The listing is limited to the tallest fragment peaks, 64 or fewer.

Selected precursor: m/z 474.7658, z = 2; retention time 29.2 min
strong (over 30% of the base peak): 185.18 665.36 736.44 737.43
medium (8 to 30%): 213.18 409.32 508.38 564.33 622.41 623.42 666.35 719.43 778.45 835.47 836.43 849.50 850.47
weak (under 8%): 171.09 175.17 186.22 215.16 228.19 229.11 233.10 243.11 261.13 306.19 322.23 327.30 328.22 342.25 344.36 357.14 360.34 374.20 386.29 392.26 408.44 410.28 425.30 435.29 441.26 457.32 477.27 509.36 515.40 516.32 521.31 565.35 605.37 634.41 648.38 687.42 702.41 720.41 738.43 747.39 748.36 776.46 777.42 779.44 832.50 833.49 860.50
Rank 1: VLNNVSFR
Est. probability: 0.99
Elemental formula: C42H69N13O12; Matched intensity: 60%; Precursor neutral mass: 947.517 Da; Order taken from the database: none
Labelled peaks: 175.17 y1 | 322.23 y2 | 409.32 y3 | 508.38 y4 | 622.41 y5 | 736.44 y6 | 849.50 y7 | 213.18 b2 | 327.30 b3 | 441.26 b4 | 392.26 y3-NH3 | 605.37 y5-NH3 | 719.43 y6-NH3 | 832.50 y7-NH3 | 185.18 a2 | 410.28 y3 isotope | 509.36 y4 isotope | 623.42 y5 isotope | 720.41 y6-NH3 isotope | 737.43 y6 isotope | 850.47 y7 isotope

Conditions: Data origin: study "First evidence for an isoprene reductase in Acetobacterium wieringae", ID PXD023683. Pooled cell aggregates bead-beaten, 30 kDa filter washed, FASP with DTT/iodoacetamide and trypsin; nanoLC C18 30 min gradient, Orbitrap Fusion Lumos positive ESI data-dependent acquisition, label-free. The sample: organism: enrichment culture (Acetobacterium wieringae and Comamonas sp.); material: cells; medium: H2/bicarbonate minimal medium; treatment: no isoprene; time: 10 days. Digestion of the proteins employed trypsin. Precursors were fragmented using HCD; instrument: Orbitrap Fusion Lumos. Fragments were measured at unit resolution, so match them within 0.5 m/z.